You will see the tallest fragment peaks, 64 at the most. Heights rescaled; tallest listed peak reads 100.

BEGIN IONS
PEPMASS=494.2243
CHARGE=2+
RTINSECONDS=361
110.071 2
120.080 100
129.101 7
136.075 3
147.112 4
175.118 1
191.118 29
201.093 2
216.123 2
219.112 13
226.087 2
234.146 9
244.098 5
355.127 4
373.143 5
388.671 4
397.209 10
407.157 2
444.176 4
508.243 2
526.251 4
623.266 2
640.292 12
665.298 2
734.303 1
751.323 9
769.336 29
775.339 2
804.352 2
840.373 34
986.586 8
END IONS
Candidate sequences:
1) FAENEYSK: 99%
PTMs: none | Chemical formula: C44H62N10O16 | Calculated mass: 986.4345 Da | Precursor error: -0.5 ppm | Share of listed intensity explained: 87% | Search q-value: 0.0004 | Residues whose order the peaks leave open: none
Ions assigned: 147.112 y1; 234.146 y2; 397.209 y3; 526.251 y4; 640.292 y5; 769.336 y6; 840.373 y7; 219.112 b2; 129.101 y1-H2O; 508.243 y4-H2O; 623.266 y5-NH3; 751.323 y6-H2O; 191.118 a2; 407.157 internal NEY; 444.176 internal AENE; 120.080 F immonium; 136.075 Y immonium

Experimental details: Proteolysis: trypsin.